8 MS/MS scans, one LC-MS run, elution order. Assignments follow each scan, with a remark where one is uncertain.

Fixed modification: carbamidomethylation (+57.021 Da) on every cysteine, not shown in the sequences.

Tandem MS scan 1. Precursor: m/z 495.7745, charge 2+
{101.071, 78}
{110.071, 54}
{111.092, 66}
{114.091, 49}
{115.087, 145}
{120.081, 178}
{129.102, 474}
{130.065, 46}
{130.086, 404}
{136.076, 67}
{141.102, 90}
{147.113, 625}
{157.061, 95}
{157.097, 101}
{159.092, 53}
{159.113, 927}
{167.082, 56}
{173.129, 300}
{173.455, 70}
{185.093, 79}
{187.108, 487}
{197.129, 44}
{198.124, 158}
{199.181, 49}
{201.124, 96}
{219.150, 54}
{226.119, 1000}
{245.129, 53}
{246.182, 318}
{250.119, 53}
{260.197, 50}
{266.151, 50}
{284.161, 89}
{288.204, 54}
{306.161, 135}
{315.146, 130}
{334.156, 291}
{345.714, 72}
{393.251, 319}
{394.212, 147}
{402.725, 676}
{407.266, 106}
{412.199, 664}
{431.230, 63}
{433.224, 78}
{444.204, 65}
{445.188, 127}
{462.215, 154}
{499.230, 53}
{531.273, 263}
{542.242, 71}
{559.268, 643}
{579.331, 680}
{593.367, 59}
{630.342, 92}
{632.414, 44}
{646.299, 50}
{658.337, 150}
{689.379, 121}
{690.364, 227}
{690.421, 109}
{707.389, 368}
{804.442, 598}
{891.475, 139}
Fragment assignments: 101.071 is Q immonium, 120.081 is F immonium, 129.102 is y1-H2O+, 130.086 is y1-NH3+, 147.113 is y1+, 157.097 is int. SP-CO, 159.092 is W immonium, 159.113 is a2+, 167.082 is int. SP-H2O, 185.093 is int. SP, 187.108 is b2+, 198.124 is int. PQ-CO, 226.119 is int. PQ, 246.182 is y2+, 266.151 is b3-H2O+, 284.161 is b3+, 306.161 is int. WF-CO, 315.146 is int. QW, 334.156 is int. WF, 393.251 is y3+, 394.212 is b4-H2O+, 402.725 is y6++, 412.199 is int. PQW, 433.224 is int. WFV, 462.215 is int. QWF, 499.230 is int. SPQW, 559.268 is int. PQWF, 579.331 is y4+, 658.337 is int. PQWFV, 690.364 is y5-NH3+, 707.389 is y5+, 804.442 is y6+, 891.475 is y7+
Sequences that fit:
* VSPQWFVK, very strong

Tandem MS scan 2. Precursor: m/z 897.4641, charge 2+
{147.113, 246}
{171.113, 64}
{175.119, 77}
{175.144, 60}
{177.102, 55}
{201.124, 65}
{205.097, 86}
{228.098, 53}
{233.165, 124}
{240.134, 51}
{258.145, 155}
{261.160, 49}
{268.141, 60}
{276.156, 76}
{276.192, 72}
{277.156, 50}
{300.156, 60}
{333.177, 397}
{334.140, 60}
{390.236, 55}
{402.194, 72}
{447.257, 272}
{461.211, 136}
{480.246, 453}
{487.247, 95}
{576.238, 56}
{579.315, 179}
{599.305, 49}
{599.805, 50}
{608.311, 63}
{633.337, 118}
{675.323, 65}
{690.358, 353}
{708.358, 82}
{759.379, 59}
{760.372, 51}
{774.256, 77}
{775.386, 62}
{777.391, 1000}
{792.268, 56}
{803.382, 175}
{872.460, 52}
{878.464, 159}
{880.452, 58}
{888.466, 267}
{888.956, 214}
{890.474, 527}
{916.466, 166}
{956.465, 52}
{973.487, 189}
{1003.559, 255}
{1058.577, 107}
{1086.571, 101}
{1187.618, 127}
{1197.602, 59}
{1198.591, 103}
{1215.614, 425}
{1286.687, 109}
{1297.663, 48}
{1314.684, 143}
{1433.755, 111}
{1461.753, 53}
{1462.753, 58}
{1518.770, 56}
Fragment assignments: 147.113 is y1+, 171.113 is int. IG, 177.102 is int. FG-CO, 205.097 is int. FG, 258.145 is y2-H2O+, 268.141 is b2-NH3+, 276.156 is y2+, 300.156 is int. GLE, 333.177 is y3+, 334.140 is int. FGE, 480.246 is y4+, 487.247 is b8++, 579.315 is y5+, 599.305 is b10-H2O++, 599.805 is b10-H2O++ isotope, 608.311 is b10++, 675.323 is b5+, 708.358 is y6+, 775.386 is a6+, 803.382 is b6+, 878.464 is y8+, 888.466 is p-H2O++, 888.956 is p-NH3++, 916.466 is b7+, 956.465 is b8-NH3+, 973.487 is b8+, 1058.577 is a9+, 1086.571 is b9+, 1187.618 is a10+, 1197.602 is b10-H2O+, 1198.591 is b10-NH3+, 1215.614 is b10+, 1286.687 is a11+, 1297.663 is b11-NH3+, 1314.684 is b11+, 1433.755 is a12+, 1461.753 is b12+, 1462.753 is b12+ isotope, 1518.770 is b13+
Sequences that fit:
* QREFNQIGLEVFGEK, very strong

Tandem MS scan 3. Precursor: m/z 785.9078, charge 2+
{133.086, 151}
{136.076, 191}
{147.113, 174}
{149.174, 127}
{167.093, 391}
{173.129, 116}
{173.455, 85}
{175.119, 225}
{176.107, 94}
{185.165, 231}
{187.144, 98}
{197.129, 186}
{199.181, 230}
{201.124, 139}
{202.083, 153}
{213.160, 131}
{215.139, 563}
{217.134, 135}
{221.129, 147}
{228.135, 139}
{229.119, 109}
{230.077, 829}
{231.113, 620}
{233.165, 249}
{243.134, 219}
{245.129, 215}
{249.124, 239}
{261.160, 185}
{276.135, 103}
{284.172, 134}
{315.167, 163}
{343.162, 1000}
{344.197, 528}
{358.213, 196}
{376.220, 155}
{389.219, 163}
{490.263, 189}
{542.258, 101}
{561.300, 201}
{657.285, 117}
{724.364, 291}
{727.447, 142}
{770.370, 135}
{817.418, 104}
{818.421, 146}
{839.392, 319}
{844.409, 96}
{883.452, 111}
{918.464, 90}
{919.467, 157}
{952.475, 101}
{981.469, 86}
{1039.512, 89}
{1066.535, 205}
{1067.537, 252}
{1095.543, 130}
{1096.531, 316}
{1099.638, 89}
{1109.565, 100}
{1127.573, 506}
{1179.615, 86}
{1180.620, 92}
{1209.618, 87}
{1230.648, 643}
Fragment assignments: 136.076 is Y immonium, 147.113 is y1+, 201.124 is y2-NH3+, 221.129 is a2+, 231.113 is b2-H2O+, 249.124 is b2+, 315.167 is int. SIN, 344.197 is b3-H2O+, 358.213 is y4-H2O+, 376.220 is y4+, 839.392 is y8+, 952.475 is y9+, 1039.512 is y10+, 1096.531 is y11+, 1209.618 is y12+
Sequences that fit:
* FTLIGSINYADTGAK, very strong

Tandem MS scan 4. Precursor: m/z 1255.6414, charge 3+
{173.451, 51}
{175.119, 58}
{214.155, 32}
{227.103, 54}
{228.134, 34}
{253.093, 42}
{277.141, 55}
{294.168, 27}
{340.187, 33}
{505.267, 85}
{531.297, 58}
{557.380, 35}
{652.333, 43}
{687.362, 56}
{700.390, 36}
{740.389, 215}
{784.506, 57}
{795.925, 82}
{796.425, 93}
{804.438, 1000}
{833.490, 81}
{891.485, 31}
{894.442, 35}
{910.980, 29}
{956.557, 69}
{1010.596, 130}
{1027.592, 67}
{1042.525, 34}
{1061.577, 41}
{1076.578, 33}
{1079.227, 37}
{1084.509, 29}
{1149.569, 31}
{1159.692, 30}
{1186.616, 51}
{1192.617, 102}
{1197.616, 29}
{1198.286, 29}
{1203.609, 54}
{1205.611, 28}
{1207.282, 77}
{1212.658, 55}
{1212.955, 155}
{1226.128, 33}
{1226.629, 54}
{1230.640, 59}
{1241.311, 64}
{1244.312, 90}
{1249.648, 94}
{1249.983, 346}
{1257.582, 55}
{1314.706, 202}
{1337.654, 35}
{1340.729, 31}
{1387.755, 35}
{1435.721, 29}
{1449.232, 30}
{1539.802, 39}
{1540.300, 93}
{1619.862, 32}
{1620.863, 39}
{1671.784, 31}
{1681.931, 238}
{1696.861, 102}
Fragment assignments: 214.155 is a2+, 531.297 is y5+, 687.362 is b6+, 795.925 is y14-NH3++, 796.425 is y14-NH3++ isotope, 804.438 is y14++, 1042.525 is b10-NH3+, 1226.128 is b23++, 1226.629 is b23++ isotope, 1249.648 is p-H2O+++, 1249.983 is p-NH3+++, 1314.706 is y12+
Sequences that fit:
* QLGMTRPAFGGNLMATIVSPDHRPQMATVRPGVMK, weak

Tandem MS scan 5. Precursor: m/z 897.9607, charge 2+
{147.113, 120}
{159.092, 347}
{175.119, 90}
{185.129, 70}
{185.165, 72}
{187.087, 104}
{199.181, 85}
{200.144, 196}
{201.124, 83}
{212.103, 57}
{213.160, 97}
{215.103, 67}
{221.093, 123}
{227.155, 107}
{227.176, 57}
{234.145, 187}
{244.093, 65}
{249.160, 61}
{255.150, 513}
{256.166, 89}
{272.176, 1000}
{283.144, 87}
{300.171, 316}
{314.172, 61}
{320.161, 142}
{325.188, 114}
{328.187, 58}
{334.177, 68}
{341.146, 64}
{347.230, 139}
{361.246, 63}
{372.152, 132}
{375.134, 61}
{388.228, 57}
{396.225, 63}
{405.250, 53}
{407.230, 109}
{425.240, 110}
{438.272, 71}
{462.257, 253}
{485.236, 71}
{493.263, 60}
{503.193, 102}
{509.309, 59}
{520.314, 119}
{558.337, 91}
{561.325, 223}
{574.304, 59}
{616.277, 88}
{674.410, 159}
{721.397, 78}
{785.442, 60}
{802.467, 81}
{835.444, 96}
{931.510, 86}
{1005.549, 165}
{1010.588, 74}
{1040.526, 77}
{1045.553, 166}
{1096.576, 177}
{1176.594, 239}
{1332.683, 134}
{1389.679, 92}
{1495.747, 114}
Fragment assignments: 147.113 is y1+, 159.092 is W immonium, 185.165 is int. IV-CO, 201.124 is int. LS, 213.160 is int. IV, 215.103 is int. VD, 221.093 is int. YG, 234.145 is y2+, 244.093 is int. NE, 272.176 is a2+, 300.171 is b2+, 320.161 is int. YGV, 328.187 is int. IVD, 334.177 is int. LYG, 347.230 is y3+, 372.152 is int. NEQ, 375.134 is int. MNE, 462.257 is y4+, 485.236 is int. NEQI, 503.193 is int. MNEQ, 561.325 is y5+, 674.410 is y6+, 785.442 is y7-NH3+, 802.467 is y7+, 931.510 is y8+, 1045.553 is y9+, 1176.594 is y10+, 1332.683 is y12+, 1495.747 is y13+
Sequences that fit:
* WLYGVMNEQIVDLSK, very strong

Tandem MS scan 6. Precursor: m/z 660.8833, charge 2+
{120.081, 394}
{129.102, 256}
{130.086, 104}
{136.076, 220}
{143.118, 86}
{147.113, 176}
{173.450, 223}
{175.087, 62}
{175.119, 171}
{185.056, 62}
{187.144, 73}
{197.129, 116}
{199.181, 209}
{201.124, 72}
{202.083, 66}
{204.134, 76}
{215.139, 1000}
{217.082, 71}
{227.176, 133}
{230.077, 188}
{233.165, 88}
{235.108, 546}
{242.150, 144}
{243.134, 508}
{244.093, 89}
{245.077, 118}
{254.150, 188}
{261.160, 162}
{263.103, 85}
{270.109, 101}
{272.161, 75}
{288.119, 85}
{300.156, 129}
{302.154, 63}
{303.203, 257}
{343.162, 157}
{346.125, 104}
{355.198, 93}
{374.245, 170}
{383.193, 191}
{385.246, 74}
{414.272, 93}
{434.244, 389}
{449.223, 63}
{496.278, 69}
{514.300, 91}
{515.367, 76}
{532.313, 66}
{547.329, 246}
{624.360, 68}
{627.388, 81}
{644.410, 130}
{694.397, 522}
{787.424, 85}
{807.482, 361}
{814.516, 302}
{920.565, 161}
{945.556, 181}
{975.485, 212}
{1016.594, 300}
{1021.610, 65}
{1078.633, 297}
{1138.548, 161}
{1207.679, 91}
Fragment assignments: 120.081 is F immonium, 129.102 is y1-H2O+, 130.086 is y1-NH3+, 147.113 is y1+, 199.181 is int. LI-CO, 215.139 is a2+, 227.176 is int. LI, 233.165 is int. IF-CO, 243.134 is b2+, 261.160 is int. IF, 270.109 is int. EGT-H2O, 272.161 is a3+, 288.119 is int. EGT, 300.156 is b3+, 302.154 is int. LMG, 303.203 is y3+, 374.245 is int. LIF, 383.193 is b4-H2O+, 385.246 is int. GTLI, 434.244 is y4+, 449.223 is int. FLMG, 496.278 is b5-H2O+, 547.329 is y5+, 694.397 is y6+, 807.482 is y7+, 920.565 is y8+, 1021.610 is y9+, 1078.633 is y10+, 1207.679 is y11+
Sequences that fit:
* LEGTLIFLMGVK, very strong

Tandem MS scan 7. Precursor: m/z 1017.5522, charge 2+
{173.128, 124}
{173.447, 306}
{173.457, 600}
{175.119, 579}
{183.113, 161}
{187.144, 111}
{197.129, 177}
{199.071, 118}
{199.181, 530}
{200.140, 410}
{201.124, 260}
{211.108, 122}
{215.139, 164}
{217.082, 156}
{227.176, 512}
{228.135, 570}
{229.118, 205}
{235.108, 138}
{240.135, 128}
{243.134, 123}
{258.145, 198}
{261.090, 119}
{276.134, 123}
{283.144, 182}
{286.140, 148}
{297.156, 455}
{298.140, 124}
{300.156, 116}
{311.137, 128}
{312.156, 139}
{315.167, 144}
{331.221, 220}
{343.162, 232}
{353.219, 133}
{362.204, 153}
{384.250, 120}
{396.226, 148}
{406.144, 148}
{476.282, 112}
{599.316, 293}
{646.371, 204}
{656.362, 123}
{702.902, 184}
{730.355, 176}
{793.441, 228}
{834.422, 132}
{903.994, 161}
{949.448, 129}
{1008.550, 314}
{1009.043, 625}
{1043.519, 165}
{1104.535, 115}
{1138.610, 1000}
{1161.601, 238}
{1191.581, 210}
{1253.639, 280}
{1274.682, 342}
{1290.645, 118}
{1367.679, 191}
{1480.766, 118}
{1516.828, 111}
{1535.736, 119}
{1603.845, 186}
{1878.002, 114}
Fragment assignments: 175.119 is y1+, 200.140 is a2+, 211.108 is b2-NH3+, 228.135 is b2+, 297.156 is b3-H2O+, 298.140 is b3-NH3+, 315.167 is b3+, 331.221 is y2+, 396.226 is b4-H2O+, 702.902 is y11++, 903.994 is y15++, 1008.550 is p-H2O++, 1009.043 is p-NH3++, 1161.601 is y9-NH3+, 1274.682 is y10-NH3+, 1516.828 is y12-NH3+, 1603.845 is y13-NH3+
Sequences that fit:
* NLSVSEILNQIYTVERR, strong

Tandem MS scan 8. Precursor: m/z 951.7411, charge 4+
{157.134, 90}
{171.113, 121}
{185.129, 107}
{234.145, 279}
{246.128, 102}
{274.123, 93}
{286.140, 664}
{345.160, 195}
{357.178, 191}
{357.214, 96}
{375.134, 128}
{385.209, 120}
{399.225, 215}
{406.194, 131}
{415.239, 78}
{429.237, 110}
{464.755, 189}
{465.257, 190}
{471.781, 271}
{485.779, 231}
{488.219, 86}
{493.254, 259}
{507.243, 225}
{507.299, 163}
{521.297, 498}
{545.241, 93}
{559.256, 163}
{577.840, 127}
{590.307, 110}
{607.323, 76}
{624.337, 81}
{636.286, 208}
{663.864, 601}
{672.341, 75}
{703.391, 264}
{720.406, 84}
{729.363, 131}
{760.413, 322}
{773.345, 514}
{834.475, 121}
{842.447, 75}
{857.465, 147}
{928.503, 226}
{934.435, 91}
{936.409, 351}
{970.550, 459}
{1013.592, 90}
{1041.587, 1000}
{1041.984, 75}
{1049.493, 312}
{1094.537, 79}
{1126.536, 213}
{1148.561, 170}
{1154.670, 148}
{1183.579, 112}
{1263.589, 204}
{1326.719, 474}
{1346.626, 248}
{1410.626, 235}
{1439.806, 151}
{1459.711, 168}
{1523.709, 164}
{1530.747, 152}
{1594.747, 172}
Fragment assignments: 157.134 is int. LA-CO, 171.113 is b2+, 185.129 is int. LA, 234.145 is y2+, 246.128 is int. CL-CO, 274.123 is int. CL, 286.140 is int. LGD, 345.160 is int. CLA, 357.178 is int. ALGD, 375.134 is int. DVC, 385.209 is int. GLDV, 399.225 is int. LGDL, 406.194 is y4+, 429.237 is b9++, 465.257 is a5+, 485.779 is b10++, 488.219 is int. LDVC, 493.254 is b5+, 507.243 is y5+, 521.297 is b11++, 577.840 is b12++, 590.307 is b6+, 636.286 is y6+, 663.864 is b14++, 703.391 is b7+, 720.406 is b15++, 760.413 is b8+, 773.345 is y7+, 857.465 is b9+, 934.435 is y16++, 936.409 is y8+, 970.550 is b10+, 1013.592 is a11+, 1041.587 is b11+, 1049.493 is y9+, 1094.537 is y20-CH4SO++, 1126.536 is y20++, 1148.561 is y10+, 1154.670 is b12+, 1263.589 is y11+, 1326.719 is b14+, 1346.626 is y12-CH4SO+, 1410.626 is y12+, 1439.806 is b15+, 1459.711 is y13-CH4SO+, 1523.709 is y13+, 1530.747 is y14-CH4SO+, 1594.747 is y14+
Sequences that fit:
* LGANHPIGPLALGDLIGLDVCLAIM[Oxidation]DVLYHETGDSK, very strong

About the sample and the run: Organism of origin: Fusobacterium nucleatum subsp. nucleatum ATCC 23726. Sample conditions: strain: ATCC 23726; material: cells; genome: NZ_CP028109.1. The enzyme used for digestion was trypsin. Note that the data were acquired on Orbitrap Fusion with HCD fragmentation.